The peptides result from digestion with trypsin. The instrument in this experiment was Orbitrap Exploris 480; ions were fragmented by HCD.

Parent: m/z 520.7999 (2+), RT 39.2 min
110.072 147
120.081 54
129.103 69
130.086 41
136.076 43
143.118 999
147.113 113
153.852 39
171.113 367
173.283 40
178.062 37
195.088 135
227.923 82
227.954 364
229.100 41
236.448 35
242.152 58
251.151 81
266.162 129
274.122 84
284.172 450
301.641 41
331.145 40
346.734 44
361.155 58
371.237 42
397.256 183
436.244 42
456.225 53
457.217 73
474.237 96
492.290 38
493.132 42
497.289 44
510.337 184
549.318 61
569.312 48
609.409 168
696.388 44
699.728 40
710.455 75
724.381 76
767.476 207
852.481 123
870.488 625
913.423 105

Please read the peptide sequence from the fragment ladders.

The precursor ion at m/z 520.7999 carries charge 2+, so its neutral mass is 1039.585 Da.

From the C-terminus, the y series, with water plus one proton (19.018) as its origin:
y1 147.113: +128.095 = K
y2 284.172: +137.059 = H
y3 397.256: +113.084 = L/I
y4 510.337: +113.081 = L/I
y5 609.409: +99.072 = V
y6 710.455: +101.046 = T
y7 767.476: +57.021 = G
y8 870.488: +103.012 = C
Gap from the last y ion to MH+: 170.10 = possibly A + V, or G + L/I (order not shown)

b series, read from the N-terminus, beginning at a proton (1.007):
b2 171.113: +170.106 = possibly A + V, or G + L/I (order not shown)
b3 274.122: +103.009 = C
b4 331.145: +57.023 = G

From these steps alone: (170.106 Da)CGTVLLHK. L stands for leucine or isoleucine, which have the same mass.

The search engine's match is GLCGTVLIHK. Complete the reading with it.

170.106 = GL (calculated 170.106)
Calculated mass 1039.585 Da; observed 1039.585 Da.

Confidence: almost certain
Annotation: 110.07 imm(H); 129.10 y1-H2O; 130.09 y1-NH3; 143.12 a2; 147.11 y1; 171.11 b2; 251.15 int. IH; 266.16 y2-H2O; 274.12 b3; 284.17 y2; 331.15 b4; 361.16 int. CGTV; 397.26 y3; 492.29 y9²⁺; 510.34 y4; 609.41 y5; 710.46 y6; 767.48 y7; 852.48 y8-H2O; 870.49 y8